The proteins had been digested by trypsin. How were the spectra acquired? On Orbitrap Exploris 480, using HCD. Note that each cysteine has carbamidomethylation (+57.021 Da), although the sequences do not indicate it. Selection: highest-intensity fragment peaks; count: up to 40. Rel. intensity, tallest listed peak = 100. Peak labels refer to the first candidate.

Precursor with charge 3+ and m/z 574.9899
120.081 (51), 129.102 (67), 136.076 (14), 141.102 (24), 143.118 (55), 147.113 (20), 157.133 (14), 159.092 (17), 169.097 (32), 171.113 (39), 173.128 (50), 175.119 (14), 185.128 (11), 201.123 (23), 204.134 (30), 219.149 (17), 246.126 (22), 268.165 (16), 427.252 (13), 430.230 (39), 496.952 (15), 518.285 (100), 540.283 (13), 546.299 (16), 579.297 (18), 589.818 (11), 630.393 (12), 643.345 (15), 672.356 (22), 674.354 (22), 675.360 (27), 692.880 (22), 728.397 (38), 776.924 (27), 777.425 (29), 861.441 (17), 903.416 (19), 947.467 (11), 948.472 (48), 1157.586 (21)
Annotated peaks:
- 129.102: y1-H2O
- 143.118: a2
- 147.113: y1
- 171.113: b2
- 204.134: y2
- 268.165: b3
- 430.230: y4
- 518.285: y14+++
- 579.297: y10++
- 643.345: y11++
- 672.356: y6
- 692.880: y12++
- 728.397: y13++
- 776.924: y14++
- 777.425: y14++ isotope
- 1157.586: y10
Possible identities:
- VAPAVKPM[+15.9949]QIIEPEGK [probable]
Modified residues: oxidation on M8
Elemental formula: C77H131N19O23S
Calculated monoisotopic mass: 1721.9386 Da
Precursor mass error: +5.4 ppm
Residues whose order the peaks leave open: V1-A2, P7-I10, I11-E12, P13-E14